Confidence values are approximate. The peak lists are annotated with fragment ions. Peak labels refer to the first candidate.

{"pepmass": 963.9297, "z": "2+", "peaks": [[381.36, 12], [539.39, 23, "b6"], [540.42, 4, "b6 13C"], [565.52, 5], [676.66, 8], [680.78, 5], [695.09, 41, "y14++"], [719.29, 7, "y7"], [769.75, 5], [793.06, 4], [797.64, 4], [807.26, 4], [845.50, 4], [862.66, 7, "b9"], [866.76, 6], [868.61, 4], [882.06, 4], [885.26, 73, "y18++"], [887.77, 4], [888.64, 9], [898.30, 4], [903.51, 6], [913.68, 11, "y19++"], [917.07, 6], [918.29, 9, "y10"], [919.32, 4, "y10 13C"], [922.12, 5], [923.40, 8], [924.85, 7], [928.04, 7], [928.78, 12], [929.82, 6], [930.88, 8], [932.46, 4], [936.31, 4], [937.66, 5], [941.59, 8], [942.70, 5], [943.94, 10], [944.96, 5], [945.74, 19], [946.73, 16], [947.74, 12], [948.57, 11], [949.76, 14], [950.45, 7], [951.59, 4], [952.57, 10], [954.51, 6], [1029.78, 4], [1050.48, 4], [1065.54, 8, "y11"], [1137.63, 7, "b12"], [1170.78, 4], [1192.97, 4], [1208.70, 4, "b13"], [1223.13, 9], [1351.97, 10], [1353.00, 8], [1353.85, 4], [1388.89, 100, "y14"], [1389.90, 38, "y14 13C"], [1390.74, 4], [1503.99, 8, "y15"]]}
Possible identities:
1. TGPPADPPEFGAAADGDADR 90%
Modifications: none
Precursor mass error: +3.0 ppm
Backbone bonds with an ion: 8 of 19
Neutral mass: 1925.845 Da

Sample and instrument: Sample organism: Selaginella moellendorffii. Sample details: run type: fraction series; material: green tissue; extract: native protein extract, size exclusion chromatography; fraction: SEC fraction 20. The digesting enzyme was trypsin. The measurements were made on Orbitrap Fusion Lumos. Fragment m/z values are accurate only to about 0.5.